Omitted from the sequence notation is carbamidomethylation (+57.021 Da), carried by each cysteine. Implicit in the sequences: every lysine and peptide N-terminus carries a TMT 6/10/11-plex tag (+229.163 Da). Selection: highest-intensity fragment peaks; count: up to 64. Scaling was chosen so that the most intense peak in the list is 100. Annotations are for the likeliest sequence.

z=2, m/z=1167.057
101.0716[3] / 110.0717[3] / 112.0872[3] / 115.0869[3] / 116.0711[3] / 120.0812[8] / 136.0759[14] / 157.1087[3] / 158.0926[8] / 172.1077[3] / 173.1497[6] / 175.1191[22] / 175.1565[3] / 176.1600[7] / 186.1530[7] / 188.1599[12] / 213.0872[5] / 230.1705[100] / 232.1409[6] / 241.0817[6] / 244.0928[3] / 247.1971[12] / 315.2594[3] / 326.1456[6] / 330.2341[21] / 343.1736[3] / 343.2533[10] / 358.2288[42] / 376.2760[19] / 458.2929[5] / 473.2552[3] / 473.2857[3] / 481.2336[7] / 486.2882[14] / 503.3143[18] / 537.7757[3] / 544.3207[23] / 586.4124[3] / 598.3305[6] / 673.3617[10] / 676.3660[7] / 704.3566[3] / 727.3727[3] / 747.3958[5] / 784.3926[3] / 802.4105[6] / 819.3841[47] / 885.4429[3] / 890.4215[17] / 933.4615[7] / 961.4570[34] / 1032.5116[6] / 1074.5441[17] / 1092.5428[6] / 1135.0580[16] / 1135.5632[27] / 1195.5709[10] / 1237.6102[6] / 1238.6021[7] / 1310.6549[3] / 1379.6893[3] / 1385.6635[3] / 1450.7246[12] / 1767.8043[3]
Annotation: y(1) +R 175.1191, y(2) +G 232.1409, y(4) +LQ 473.2857, y(5) +A 544.3207, y(6) +E 673.3617, y(7) +E 802.4105, b(1) +Q 358.2288, b(2) +Q 486.2882, b(3) +W[+31.9898] 704.3566, b(4) +D 819.3841, b(5) +A 890.4215, b(6) +A 961.4570, b(7) +I 1074.5441, b(8) +Y 1237.6102, y(1)-H2O 157.1087, y(1)-NH3 158.0926, y(3)-NH3 343.1736, y(7)-H2O 784.3926, y(8)-CH4SO 885.4429, y(9)-CH4SO 1032.5116, y(10)-CH4SO 1195.5709, y(12)-CH4SO 1379.6893, y(13)-CH4SO 1450.7246, a(1) 330.2341, a(2) 458.2929, a(3) 676.3660, a(6) 933.4615, parent-CH4SO 2+ 1135.0580, Imm-Q 101.0716, Imm-R-NH3 112.0872, Imm-F 120.0812, Imm-Y 136.0759, whole tag 230.1705, parent-CH4SO 2+ M+1 1135.5632
Interpretation: QQW[+31.9898]DAAIYFM[+15.9949]EEALQGR [good]
Chemical formula: C100[13C]4H154N25[15N]O33S
Calculated monoisotopic mass: 2332.0997 Da
Intensity explained: 74%
Bond coverage: 14 of 16
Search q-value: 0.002
Measured neutral mass: 2332.099 Da
Residues whose order the peaks leave open: F9-M10, L14-Q15

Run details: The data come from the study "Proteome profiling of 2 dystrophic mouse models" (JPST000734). Taxonomy: Mus musculus. Sample details: strain: C57BL/6 background; material: tibialis anterior muscle; health: mixed: healthy and Duchenne muscular dystrophy models; time: 16 weeks of age; multiplexed genotypes: wild type, mdx, mdx52 (3 mice each); fraction: IEF fraction 25. Digestion of the proteins employed trypsin. The instrument in this experiment was Q Exactive; ions were fragmented by HCD.